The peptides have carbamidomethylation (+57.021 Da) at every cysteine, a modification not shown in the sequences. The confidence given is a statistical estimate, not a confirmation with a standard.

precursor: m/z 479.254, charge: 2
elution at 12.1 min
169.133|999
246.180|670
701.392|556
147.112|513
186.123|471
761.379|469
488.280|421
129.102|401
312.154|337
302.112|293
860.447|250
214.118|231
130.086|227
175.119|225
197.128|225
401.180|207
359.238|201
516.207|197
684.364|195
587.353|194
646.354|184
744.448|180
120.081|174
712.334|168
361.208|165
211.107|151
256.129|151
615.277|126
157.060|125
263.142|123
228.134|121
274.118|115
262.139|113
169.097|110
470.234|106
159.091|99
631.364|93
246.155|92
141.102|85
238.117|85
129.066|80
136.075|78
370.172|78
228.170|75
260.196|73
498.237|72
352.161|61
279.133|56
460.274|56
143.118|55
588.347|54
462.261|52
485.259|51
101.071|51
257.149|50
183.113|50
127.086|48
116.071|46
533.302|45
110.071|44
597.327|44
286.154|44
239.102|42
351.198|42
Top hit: PVDWVDVK - 0.99
Modified residues: none
Calculated monoisotopic mass: 956.4967 Da
Backbone bonds with an ion: 7 of 7
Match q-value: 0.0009
Protein: Calreticulin (crtA, Q23858)
Species: Dictyostelium discoideum
Peak annotations: 147.112 y1, 246.180 y2, 361.208 y3, 460.274 y4, 646.354 y5, 761.379 y6, 860.447 y7, 197.128 b2, 312.154 b3, 498.237 b4, 712.334 b6, 129.102 y1-H2O, 130.086 y1-NH3, 228.170 y2-H2O, 169.133 a2, 401.180 int VDW, 516.207 int DWVD, 159.091 immonium W

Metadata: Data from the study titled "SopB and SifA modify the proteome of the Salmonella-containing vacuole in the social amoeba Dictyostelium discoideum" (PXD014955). The study's record names Dictyostelium discoideum and Salmonella enterica subsp. enterica serovar Typhimurium str. 14028S. Sample conditions: fraction: gel slice 7. Proteins were digested with trypsin. Fragment spectra were generated by HCD and measured on Q Exactive.